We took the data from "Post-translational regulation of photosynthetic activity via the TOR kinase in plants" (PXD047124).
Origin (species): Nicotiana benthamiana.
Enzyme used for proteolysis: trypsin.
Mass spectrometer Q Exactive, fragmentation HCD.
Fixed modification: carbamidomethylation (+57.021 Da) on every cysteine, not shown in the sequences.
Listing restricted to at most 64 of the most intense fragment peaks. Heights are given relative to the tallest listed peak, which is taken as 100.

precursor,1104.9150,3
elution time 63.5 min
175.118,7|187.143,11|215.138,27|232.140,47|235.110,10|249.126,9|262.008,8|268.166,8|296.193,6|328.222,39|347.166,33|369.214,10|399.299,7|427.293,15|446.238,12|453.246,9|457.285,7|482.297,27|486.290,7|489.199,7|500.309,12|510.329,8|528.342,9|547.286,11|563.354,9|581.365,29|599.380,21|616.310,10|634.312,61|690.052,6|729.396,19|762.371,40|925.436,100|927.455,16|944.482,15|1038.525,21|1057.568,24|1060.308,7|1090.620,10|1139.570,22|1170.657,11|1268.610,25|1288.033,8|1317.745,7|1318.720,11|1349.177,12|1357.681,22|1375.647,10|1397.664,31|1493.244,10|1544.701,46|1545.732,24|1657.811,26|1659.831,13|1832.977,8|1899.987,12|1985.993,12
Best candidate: TLLVTAPGLGQYISGAILFEETLYQSTVDGR
Certainty: 99%
PTMs: none
Monoisotopic mass: 3311.7289 Da
Precursor mass error: -1.7 ppm
Matched intensity: 71%
Backbone bonds with an ion: 20 of 30
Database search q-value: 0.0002
Order not shown by the fragments: T1-L2, P7-I13, S14-I17
Fragment annotation: 175.118 -> y1, 187.143 -> a2, 215.138 -> b2, 232.140 -> y2, 268.166 -> int. PGL, 328.222 -> b3, 347.166 -> y3, 369.214 -> int. VTAP, 399.299 -> a4, 427.293 -> b4, 446.238 -> y4, 453.246 -> int. PGLGQ, 510.329 -> b5-H2O, 528.342 -> b5, 547.286 -> y5, 581.365 -> b6-H2O, 599.380 -> b6, 616.310 -> y6-H2O, 634.312 -> y6, 762.371 -> y7, 925.436 -> y8, 1038.525 -> y9, 1139.570 -> y10, 1268.610 -> y11, 1349.177 -> y25-NH3++, 1357.681 -> y25++, 1397.664 -> y12, 1493.244 -> y28++, 1544.701 -> y13, 1657.811 -> y14, 1985.993 -> y18